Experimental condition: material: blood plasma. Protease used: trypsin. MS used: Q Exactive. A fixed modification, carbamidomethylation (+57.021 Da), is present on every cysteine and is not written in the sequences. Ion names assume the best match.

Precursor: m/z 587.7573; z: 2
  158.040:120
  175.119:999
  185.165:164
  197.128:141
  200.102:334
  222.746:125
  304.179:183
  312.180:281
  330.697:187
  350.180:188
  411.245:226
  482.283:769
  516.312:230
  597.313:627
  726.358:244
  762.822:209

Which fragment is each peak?
y1 +R (175.12) | y2 +H (312.18) | y3 +V (411.25) | y4 +A (482.28) | y5 +D (597.31) | y6 +E (726.36)

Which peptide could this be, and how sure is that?
  CCKEDAVHR (firm, 99%)

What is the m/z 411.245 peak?
The ion y3 gives the peak at m/z 411.245; it corresponds to the last 3 residues (VHR), charge 1+.

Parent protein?
Albumin 1 (alb1, P21848), residues 298 to 306 (not unique: other genes encoding it, 1).

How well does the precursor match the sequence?
Theoretical m/z 587.7582; mass error -1.6 ppm.

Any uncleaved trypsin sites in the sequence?
The chain stayed uncut after K3, which makes 1.